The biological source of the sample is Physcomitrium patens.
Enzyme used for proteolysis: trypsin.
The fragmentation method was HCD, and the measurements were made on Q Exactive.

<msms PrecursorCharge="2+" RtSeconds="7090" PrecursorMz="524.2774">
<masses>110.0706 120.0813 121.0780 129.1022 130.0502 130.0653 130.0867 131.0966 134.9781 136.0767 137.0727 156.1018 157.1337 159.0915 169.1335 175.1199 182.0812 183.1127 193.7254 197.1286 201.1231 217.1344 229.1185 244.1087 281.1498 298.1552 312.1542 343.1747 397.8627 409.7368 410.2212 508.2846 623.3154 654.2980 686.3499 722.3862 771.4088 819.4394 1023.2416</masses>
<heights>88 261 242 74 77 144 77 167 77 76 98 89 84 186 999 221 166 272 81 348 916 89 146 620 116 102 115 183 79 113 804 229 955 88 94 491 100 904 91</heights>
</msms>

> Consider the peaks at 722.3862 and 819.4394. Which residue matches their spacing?
The gap comes to 97.0532. The residue that fits is proline (P), residue mass 97.0528.

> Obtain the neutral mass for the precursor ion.
(m/z − 1.00728) × 2 = 1046.540 Da.

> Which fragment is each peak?
120.0813 imm(F)
169.1335 int VP-CO
175.1199 y1
197.1286 int VP
201.1231 a2
229.1185 b2
312.1542 int PVD
410.2212 y7^2+
508.2846 y4
623.3154 y5
722.3862 y6
819.4394 y7

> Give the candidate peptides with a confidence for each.
EVPVDSVFR
Certainty: 99%

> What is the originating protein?
60S ribosomal protein L3 (LOC112282385, A9T2B3), residues 205 to 213.

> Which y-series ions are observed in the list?
y1, y4, y5, y6 and y7.